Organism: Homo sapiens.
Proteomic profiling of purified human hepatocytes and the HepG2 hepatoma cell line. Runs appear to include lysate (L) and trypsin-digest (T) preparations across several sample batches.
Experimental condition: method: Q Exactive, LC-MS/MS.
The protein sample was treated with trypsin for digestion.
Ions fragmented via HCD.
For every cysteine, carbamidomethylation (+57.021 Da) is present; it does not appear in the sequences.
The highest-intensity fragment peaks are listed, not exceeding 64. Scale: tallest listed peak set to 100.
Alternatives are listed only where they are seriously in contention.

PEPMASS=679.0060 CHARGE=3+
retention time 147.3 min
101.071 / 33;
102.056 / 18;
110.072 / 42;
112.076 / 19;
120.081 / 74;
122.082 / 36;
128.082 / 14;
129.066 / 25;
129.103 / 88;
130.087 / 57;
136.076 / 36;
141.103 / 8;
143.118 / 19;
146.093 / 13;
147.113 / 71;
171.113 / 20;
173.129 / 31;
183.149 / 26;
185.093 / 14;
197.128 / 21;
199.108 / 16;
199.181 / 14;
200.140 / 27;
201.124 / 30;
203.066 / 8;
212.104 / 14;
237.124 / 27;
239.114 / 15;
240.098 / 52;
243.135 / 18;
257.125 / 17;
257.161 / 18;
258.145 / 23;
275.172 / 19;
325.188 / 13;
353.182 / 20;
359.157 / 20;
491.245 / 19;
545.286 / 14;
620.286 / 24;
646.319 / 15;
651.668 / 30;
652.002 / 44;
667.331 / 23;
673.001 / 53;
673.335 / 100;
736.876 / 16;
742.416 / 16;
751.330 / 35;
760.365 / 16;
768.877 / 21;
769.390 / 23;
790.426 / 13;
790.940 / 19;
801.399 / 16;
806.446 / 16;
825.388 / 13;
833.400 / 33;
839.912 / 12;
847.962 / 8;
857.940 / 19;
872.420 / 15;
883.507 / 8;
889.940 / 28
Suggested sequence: QQLEQRLM[Oxidation]QLMESEQK [confident]
Modifications: oxidation on M8
Calculated monoisotopic mass: 2033.9874 Da
Precursor error: +4.3 ppm
Organism: Homo sapiens
Precursor neutral mass: 2033.996 Da
Residues the ladder does not order: Q5-L10, S13-E14
Peak labels: 101.071: a1, 102.056: immonium E, 129.103: y1-18, 130.087: y1-17, 147.113: y1, 237.124: y4-18(2+), 239.114: b2-18, 240.098: b2-17, 243.135: int. LE, 257.125: b2, 257.161: y2-18, 258.145: y2-17, 275.172: y2, 353.182: b3-17, 491.245: y4, 545.286: int. QRLM[Oxidation], 620.286: y5, 673.001: p-18(3+), 673.335: p-17(3+), 736.876: y12-64(2+), 751.330: y6, 760.365: y12-17(2+), 768.877: y12(2+), 801.399: y13-64(2+), 833.400: y13(2+), 857.940: y14-64(2+), 889.940: y14(2+)